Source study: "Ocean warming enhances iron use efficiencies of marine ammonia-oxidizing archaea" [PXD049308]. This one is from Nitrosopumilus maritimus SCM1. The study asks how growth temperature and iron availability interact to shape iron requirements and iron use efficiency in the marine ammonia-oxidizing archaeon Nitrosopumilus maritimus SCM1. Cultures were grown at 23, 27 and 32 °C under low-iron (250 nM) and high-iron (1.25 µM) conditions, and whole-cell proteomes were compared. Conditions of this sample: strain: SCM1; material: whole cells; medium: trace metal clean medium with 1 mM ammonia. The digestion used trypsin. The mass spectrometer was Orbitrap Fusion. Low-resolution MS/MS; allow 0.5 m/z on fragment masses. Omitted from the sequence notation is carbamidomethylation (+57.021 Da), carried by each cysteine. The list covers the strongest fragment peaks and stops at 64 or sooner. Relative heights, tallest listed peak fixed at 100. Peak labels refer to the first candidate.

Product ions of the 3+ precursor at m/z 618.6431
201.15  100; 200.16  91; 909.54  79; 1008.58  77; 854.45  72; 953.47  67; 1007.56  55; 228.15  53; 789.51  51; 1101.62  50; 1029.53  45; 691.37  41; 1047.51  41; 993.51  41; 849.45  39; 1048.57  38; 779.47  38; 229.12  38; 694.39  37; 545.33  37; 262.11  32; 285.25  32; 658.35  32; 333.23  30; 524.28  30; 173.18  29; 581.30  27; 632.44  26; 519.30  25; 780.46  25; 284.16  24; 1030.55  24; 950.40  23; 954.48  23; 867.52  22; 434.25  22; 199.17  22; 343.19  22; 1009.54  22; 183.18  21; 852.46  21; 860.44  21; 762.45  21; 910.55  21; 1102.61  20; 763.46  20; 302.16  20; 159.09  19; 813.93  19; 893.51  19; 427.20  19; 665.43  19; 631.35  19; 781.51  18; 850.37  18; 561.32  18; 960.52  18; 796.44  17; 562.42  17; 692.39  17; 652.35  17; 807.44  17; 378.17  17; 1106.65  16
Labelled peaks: imm(W) = 159.09; a2 = 173.18; b2-H2O = 183.18; b2 = 201.15; b3-H2O = 284.16; b3 = 302.16; y2 = 333.23; y4 = 519.30; y10++ = 524.28; y11++ = 581.30; y6 = 691.37; y6 iso1 = 692.39; b6 = 694.39; y7 = 762.45; b7 = 807.44; y8 = 849.45; y8 iso1 = 850.37; b16++ = 854.45; y9 = 950.40; y10 = 1047.51
Ranked matches:
1) ISTMFNLPTSAATGEWK (99%)
Modified residues: none | Elemental formula: C83H128N20O26S | Theoretical neutral mass: 1852.9029 Da | Matched intensity: 32% | Cleavages seen: 11 of 16 | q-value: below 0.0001 | Neutral mass: 1852.907 Da